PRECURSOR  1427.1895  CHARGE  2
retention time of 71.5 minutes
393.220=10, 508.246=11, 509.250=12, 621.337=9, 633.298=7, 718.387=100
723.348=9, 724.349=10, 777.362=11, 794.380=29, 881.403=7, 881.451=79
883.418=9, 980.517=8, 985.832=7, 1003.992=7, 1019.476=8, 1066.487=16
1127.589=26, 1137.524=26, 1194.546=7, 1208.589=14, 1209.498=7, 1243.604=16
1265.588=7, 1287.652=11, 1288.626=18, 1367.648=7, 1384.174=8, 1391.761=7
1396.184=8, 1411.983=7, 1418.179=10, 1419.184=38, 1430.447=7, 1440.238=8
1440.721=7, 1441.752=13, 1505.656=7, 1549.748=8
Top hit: [Carbamidomethyl]-YFAGNLASGGAAGATSLC[Carbamidomethyl]FVYPLDFAR
Chance of being right: 0.70
Assignments:
393.220=10 y3, 508.246=11 y4, 509.250=12 none, 621.337=9 y5, 633.298=7 none, 718.387=100 y6
723.348=9 b6, 724.349=10 none, 777.362=11 b7-17, 794.380=29 b7, 881.403=7 b8, 881.451=79 y7
883.418=9 none, 980.517=8 y8, 985.832=7 none, 1003.992=7 none, 1019.476=8 none, 1066.487=16 b11
1127.589=26 y9, 1137.524=26 b12, 1194.546=7 b13, 1208.589=14 none, 1209.498=7 none, 1243.604=16 y25^2
1265.588=7 b14, 1287.652=11 none, 1288.626=18 none, 1367.648=7 none, 1384.174=8 none, 1391.761=7 none
1396.184=8 none, 1411.983=7 none, 1418.179=10 parent-18^2, 1419.184=38 none, 1430.447=7 none, 1440.238=8 none
1440.721=7 none, 1441.752=13 none, 1505.656=7 none, 1549.748=8 b17-17

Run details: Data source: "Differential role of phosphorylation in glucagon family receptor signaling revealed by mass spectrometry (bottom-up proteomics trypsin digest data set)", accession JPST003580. The sample was obtained from Homo sapiens. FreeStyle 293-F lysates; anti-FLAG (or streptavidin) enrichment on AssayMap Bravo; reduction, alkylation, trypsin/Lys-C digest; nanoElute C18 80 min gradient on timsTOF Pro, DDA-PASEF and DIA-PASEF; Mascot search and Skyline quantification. Protease for the digest: trypsin.